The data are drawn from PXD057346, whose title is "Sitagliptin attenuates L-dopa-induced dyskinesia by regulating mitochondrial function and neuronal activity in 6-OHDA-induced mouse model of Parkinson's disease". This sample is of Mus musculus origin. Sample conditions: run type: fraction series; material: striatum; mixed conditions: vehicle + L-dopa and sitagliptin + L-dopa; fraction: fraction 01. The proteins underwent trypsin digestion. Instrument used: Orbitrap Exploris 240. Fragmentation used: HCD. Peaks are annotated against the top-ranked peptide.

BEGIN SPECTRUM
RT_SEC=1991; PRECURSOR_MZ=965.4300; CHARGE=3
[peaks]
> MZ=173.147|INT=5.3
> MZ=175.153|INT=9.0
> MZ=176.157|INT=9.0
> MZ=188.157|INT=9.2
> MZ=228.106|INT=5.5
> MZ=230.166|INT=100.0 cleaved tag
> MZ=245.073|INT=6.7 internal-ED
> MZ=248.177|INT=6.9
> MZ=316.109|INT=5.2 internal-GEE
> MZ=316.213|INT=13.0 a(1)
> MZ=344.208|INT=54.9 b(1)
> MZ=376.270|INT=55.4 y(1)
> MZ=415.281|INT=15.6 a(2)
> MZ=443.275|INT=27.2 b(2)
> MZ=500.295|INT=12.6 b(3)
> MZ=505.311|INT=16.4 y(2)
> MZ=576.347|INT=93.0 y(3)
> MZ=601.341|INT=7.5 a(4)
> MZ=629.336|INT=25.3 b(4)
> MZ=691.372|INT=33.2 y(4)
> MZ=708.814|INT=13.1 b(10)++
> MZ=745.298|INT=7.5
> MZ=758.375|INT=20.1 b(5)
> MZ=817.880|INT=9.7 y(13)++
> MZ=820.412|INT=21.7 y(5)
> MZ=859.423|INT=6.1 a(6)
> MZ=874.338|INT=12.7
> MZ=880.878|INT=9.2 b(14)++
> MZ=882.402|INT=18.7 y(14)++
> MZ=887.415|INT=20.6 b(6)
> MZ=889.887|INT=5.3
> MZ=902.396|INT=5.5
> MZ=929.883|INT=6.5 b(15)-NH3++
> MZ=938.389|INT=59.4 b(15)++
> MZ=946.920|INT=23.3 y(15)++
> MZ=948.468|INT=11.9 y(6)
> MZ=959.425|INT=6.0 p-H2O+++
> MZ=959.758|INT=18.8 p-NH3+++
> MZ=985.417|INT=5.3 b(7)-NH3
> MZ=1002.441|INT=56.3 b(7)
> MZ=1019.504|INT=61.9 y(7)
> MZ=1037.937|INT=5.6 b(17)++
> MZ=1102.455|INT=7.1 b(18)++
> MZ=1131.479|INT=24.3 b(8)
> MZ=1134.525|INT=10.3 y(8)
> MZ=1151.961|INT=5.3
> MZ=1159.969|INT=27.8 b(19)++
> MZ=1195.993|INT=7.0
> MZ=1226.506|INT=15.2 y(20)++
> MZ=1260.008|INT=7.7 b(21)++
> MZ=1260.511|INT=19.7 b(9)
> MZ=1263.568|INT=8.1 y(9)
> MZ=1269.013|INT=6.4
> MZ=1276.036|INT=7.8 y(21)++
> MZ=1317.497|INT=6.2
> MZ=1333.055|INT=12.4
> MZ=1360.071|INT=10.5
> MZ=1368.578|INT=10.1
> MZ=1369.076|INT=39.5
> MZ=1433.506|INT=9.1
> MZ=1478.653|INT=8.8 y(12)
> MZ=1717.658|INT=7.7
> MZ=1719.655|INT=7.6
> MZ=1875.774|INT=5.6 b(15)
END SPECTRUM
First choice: (tmt)-NVGEEEDEERGSAEDAQEDAEK(tmt), probability 0.99
Modified residues: a TMT 6/10/11-plex tag on the N-terminus and a TMT 6/10/11-plex tag on K22
Calculated mass: 2893.3103 Da
Explained intensity: 83%
Bonds covered: 19 of 21
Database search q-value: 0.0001
Protein: Protein CLEC16A (Clec16a, Q80U30)
Location: 395-416
Protein's organism: Mus musculus
Measured neutral mass: 2893.268 Da
Order not fixed by the main ion series: G11-A13